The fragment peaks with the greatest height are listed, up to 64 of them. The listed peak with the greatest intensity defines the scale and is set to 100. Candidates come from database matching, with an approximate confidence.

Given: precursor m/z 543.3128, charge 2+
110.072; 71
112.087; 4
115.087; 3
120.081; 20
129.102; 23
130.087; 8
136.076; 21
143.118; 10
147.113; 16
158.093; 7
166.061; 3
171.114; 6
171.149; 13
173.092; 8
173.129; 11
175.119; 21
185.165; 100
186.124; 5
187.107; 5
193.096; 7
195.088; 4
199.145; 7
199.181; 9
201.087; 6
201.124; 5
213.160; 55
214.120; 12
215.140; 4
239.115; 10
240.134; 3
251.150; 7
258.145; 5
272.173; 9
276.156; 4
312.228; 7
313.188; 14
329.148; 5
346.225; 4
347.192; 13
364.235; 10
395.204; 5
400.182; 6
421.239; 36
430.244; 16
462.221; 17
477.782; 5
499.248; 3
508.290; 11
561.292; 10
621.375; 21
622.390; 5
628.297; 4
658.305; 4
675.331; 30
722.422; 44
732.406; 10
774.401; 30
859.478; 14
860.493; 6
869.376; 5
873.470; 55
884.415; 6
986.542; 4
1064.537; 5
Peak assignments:
- 147.113: y1 +K
- 276.156: y2 +E
- 347.192: y3 +A
- 462.221: y4 +D
- 561.292: y5 +V
- 675.331: y6 +N
- 774.401: y7 +V
- 873.470: y8 +V
- 213.160: b2 +VI
- 312.228: b3 +V
- 129.102: y1-H2O
- 130.087: y1-NH3
- 258.145: y2-H2O
- 658.305: y6-NH3
- 185.165: a2
- 171.149: internal VV-CO
- 173.092: internal AE-CO
- 186.124: internal VN-CO
- 199.145: internal VV
- 201.087: internal AE
- 214.120: internal VN
- 313.188: internal VVN
- 329.148: internal NVD
- 400.182: internal NVDA
Call: VIVVNVDAEK
Estimated probability: 0.99
Modifications: none; Theoretical neutral mass: 1084.6128 Da; Share of listed intensity explained: 50%; Backbone bonds with an ion: 8 of 9; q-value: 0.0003; Residues the ladder does not order: V1-I2

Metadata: The sample was obtained from Triticum aestivum. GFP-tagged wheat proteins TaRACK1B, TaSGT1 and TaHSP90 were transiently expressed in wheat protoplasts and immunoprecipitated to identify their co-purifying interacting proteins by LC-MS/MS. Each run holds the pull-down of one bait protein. The sample: material: protoplasts; genotype: transient expression of TaSGT1-GFP; treatment: bait TaSGT1-GFP; time: 16 h after transfection; extract: immunoprecipitation eluate. Digestion was done with trypsin. The fragmentation method was HCD.